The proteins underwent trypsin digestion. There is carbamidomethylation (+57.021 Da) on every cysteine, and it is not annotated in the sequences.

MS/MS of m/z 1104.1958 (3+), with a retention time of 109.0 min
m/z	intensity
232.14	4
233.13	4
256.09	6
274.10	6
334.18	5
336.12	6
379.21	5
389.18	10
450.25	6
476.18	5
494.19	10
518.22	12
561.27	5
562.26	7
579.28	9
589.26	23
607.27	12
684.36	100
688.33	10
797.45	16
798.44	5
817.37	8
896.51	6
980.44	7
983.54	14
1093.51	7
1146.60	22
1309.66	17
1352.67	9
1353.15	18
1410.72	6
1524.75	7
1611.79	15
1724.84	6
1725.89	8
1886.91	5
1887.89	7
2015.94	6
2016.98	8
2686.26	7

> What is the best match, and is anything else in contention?
ASDYGLPYQEAVEYLSNTYYSVIPHAFGR
Probability correct: 0.99
Other possibilities: nothing close

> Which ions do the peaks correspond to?
232.14 y2 | 379.21 y3 | 450.25 y4 | 684.36 y6 | 797.45 y7 | 896.51 y8 | 983.54 y9 | 1146.60 y10 | 1309.66 y11 | 1410.72 y12 | 1524.75 y13 | 1611.79 y14 | 2016.98 y17 | 1352.67 y23^2 | 274.10 b3 | 494.19 b5 | 607.27 b6 | 2686.26 y23-H2O | 256.09 b3-H2O | 476.18 b5-H2O | 589.26 b6-H2O | 579.28 a6 | 334.18 int(YGL) | 336.12 int(DYG) | 389.18 int(PYQ) | 518.22 int(PYQE) | 688.33 int(PYQEAV)